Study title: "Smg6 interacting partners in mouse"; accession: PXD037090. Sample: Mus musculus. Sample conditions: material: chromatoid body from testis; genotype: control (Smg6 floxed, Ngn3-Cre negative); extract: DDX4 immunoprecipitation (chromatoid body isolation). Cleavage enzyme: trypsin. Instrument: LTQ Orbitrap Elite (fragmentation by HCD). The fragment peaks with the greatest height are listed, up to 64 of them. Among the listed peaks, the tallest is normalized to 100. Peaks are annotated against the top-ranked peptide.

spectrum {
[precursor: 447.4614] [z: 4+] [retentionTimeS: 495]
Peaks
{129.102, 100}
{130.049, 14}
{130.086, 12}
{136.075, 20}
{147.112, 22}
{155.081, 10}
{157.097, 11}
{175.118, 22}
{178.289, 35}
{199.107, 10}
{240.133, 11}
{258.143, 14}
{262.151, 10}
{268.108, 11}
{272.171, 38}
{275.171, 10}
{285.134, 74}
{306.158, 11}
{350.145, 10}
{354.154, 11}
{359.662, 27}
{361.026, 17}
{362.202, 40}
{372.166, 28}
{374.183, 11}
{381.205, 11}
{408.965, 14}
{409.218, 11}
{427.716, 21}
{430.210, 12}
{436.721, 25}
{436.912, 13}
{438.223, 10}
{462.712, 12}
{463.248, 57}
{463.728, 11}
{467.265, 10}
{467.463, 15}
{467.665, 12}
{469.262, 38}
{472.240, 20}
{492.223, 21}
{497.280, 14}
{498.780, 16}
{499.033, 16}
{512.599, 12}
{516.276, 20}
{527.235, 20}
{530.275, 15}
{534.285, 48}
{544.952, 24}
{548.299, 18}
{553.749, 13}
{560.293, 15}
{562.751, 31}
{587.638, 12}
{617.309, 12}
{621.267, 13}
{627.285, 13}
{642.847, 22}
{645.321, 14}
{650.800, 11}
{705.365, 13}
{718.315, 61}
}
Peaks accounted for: y1 +K = 147.112, y2 +Q = 275.171, y3 +S = 362.202, y4 +T = 463.248, y5 +A = 534.285, b2 +FH = 285.134, b3 +S = 372.166, b8(2+) = 462.712, b9(2+) +E = 527.235, b10(2+) +A = 562.751, y1-H2O = 129.102, y1-NH3 = 130.086, y2-NH3 = 258.143, y5-H2O = 516.276, y6-H2O = 645.321, y12-H2O(2+) = 650.800, b3-H2O = 354.154, b10-H2O(2+) = 553.749
Possible sequences:
1. FHSPPDKDEAEATSQK, very strong, 99%
Molecular formula: C76H115N21O29
Calculated mass: 1785.8170 Da
Precursor error: -0.3 ppm
Matched intensity: 40%
Neutral mass: 1785.816 Da